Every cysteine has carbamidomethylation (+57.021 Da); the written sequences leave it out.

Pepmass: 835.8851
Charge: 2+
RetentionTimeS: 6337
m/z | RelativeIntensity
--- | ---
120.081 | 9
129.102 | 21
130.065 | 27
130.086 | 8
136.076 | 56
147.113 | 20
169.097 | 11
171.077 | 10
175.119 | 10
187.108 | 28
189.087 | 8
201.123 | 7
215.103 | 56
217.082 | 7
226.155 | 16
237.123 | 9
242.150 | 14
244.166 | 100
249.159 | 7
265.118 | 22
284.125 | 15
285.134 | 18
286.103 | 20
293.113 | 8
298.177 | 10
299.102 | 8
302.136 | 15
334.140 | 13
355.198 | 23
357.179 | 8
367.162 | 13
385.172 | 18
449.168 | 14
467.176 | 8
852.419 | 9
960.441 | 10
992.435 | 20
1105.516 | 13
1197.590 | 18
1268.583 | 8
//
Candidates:
  VDSTYLSEANW[Dioxidation]EPK (leaning)
Measured neutral mass: 1669.756 Da
Fragment ions:
147.11  y1
244.17  y2
992.44  y8
1105.52  y9
1268.58  y10
215.10  b2
302.14  b3
129.10  y1-H2O
130.09  y1-NH3
226.16  y2-H2O
355.20  y3-H2O
284.13  b3-H2O
385.17  b4-H2O
187.11  a2
171.08  ST-H2O internal
189.09  ST internal
201.12  LS internal
217.08  SE internal
237.12  TY-CO internal
265.12  TY internal
467.18  DSTY internal
136.08  imm Y

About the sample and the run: The study covers Caenorhabditis elegans and Homo sapiens. The enzyme used for digestion was trypsin. Mass spectrometer: Q Exactive HF. Fragmentation method: HCD.